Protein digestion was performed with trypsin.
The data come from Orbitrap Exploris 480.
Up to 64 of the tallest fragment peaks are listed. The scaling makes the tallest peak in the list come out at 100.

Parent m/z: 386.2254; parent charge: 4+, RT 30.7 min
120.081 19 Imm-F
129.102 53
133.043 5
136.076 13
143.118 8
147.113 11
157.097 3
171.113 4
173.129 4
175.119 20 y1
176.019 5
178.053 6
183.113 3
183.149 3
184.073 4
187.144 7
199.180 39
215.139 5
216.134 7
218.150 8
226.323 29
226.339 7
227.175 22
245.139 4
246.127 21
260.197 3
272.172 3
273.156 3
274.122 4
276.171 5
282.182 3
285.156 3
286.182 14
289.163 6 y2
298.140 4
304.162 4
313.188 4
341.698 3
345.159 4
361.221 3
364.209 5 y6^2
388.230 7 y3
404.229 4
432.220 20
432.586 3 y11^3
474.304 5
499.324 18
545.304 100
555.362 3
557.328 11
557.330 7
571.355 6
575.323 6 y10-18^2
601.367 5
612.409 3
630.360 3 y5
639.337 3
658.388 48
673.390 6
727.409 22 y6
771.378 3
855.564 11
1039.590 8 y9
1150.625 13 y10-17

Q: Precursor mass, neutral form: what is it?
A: Applying (m/z − 1.00728) × 4 yields 1540.872 Da.

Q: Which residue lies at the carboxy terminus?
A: Arginine, symbol R.

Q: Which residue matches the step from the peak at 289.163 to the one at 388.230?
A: The match is valine (V): gap 99.067, residue mass 99.068.

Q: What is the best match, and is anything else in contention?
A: VFKQPSKPEIVNR
Confidence: 0.99

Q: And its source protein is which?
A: CD166 antigen (Alcam, O35112), residues 130 to 142.

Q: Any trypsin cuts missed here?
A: Count: 1. Location: after K3.

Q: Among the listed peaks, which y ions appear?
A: y1, y2, y3, y5, y6, y9 and y11.

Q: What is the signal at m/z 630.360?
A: Assignment for m/z 630.360: y5, i.e. the last 5 residues (EIVNR), charge 1+.